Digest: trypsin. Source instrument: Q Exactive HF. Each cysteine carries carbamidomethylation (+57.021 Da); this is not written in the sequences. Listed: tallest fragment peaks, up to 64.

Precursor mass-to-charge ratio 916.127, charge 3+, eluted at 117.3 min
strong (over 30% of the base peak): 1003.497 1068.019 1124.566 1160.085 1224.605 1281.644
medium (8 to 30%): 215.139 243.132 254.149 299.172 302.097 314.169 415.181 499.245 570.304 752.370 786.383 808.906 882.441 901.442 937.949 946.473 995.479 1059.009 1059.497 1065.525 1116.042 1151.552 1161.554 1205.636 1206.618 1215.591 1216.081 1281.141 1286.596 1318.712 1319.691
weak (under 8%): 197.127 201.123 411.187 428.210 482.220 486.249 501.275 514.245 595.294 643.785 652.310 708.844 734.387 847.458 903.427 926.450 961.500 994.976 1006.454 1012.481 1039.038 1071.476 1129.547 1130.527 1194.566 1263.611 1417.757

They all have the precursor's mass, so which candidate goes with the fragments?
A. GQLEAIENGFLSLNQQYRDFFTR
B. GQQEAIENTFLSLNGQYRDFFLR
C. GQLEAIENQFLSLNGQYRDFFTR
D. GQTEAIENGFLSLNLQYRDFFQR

Selected: C, GQLEAIENQFLSLNGQYRDFFTR.

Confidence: firm
Annotation:
570.304 y4
595.294 y9++
652.310 y10++
708.844 y11++
752.370 y12++
808.906 y13++
882.441 y14++
946.473 y15++
1003.497 y16++
1068.019 y17++
1124.566 y18++
1160.085 y19++
1224.605 y20++
1281.141 y21++
299.172 b3
428.210 b4
499.245 b5
1130.527 b10
1286.596 y10-NH3
937.949 y15-NH3++
994.976 y16-NH3++
1059.009 y17-H2O++
1059.497 y17-NH3++
1116.042 y18-NH3++
1151.552 y19-NH3++
1215.591 y20-H2O++
1216.081 y20-NH3++
411.187 b4-NH3
482.220 b5-NH3
201.123 internal LS
215.139 internal LE-CO
243.132 internal LE
314.169 internal LEA
995.479 y16-NH3++ iso1
1281.644 y21++ iso1